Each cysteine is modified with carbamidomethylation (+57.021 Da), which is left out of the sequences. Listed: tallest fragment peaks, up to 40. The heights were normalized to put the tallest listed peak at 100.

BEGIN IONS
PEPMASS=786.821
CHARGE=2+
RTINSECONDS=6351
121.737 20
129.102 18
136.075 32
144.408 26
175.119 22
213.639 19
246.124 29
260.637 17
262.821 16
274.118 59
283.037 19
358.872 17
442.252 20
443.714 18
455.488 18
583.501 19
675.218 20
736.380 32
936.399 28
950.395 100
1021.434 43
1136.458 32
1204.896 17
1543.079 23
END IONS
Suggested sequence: SWYDAPCSMNWR
Estimated confidence: strong
Other contenders: nothing close
PTMs: only the fixed ones
Elemental formula: C69H93N19O20S2
Calculated mass: 1571.6286 Da
Protein match: CD209 antigen-like protein C (LOC115577058, A0A671TGU2)
Location: 266-277
Residues whose order the peaks leave open: S1-W2, P6-W11
Peak labels: 136.075 (Imm-Y); 175.119 (y_1); 246.124 (a_2); 274.118 (b_2); 950.395 (y_7); 1021.434 (y_8); 1136.458 (y_9)

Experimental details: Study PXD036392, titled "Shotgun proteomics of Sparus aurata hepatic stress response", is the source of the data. The analysed material came from Sparus aurata. Sample details: material: liver; trial: net handling; time: 45 days. Digestion enzyme: trypsin. Run on Q Exactive.